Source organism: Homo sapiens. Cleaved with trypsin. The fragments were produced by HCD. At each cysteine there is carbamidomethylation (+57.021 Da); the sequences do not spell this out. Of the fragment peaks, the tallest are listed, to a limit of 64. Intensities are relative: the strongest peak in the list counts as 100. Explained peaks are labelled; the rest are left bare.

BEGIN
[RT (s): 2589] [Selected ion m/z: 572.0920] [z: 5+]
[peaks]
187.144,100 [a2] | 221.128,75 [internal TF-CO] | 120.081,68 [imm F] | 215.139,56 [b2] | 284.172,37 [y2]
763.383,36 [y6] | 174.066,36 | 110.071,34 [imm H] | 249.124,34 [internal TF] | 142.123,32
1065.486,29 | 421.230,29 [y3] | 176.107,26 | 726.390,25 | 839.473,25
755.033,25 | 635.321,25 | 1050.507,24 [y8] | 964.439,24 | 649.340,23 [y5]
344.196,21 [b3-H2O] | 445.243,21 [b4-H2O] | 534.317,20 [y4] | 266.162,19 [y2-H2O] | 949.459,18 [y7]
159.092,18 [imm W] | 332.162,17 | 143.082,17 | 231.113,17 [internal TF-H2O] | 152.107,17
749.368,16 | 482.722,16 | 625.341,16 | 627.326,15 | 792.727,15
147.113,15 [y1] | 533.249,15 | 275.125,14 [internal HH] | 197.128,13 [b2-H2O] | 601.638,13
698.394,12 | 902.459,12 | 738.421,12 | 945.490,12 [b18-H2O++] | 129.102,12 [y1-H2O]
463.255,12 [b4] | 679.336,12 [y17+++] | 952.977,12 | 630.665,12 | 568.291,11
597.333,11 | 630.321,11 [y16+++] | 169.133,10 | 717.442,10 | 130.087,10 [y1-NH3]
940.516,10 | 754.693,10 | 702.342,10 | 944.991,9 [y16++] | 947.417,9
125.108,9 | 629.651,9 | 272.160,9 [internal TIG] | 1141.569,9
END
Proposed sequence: LTFTIGTSM(ox)TTGRPNVITWNDIHHK
Reliability: 0.90
PTMs: oxidation on M9
Molecular formula: C126H198N36O38S
Calculated mass: 2855.4388 Da
Precursor mass error: -5.3 ppm
Share of listed intensity explained: 58%
Cleavages seen: 12 of 24
Protein's organism: Homo sapiens
Precursor neutral mass: 2855.424 Da
Residues whose order the peaks leave open: L1-T2, F3-T4, I5-S8, T10-I17